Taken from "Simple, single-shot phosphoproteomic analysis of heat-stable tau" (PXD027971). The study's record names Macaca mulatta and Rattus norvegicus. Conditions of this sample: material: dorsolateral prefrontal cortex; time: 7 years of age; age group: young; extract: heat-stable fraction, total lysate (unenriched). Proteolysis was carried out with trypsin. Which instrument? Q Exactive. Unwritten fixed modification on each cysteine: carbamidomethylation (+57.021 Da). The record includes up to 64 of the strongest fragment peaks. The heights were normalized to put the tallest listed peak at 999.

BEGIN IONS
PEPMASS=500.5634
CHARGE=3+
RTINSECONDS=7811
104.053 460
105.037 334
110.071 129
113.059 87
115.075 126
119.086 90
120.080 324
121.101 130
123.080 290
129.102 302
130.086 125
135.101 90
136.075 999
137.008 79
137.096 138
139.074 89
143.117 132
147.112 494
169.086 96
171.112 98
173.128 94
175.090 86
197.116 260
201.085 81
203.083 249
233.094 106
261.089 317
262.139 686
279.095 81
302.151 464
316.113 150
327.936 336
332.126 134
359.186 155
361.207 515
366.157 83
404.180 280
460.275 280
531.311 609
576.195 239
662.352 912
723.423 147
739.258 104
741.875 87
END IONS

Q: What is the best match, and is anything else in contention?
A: MEAEDYVMAVVDK
How sure: 0.99

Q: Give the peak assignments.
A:
immonium M 104.053
y1-H2O 129.102
y1-NH3 130.086
immonium Y 136.075
internal-AV-CO 143.117
y1 147.112
internal-AV 171.112
internal-MA-CO 175.090
internal-EA 201.085
internal-MA 203.083
a2 233.094
b2 261.089
y2 262.139
internal-DY 279.095
internal-VMA 302.151
internal-AED 316.113
b3 332.126
y3 361.207
y4 460.275
y5 531.311
b5 576.195
y6 662.352
b6 739.258

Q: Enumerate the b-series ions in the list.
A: b2, b3, b5 and b6.

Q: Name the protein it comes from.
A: Microtubule-associated protein 1B (EGK_16567, G7MU92, Macaca mulatta), residues 1039 to 1051 (shared; other genes: 1).

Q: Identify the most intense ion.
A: You are looking at immonium Y at m/z 136.075, which corresponds to the immonium ion of tyrosine.

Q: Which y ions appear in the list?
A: y1, y2, y3, y4, y5 and y6.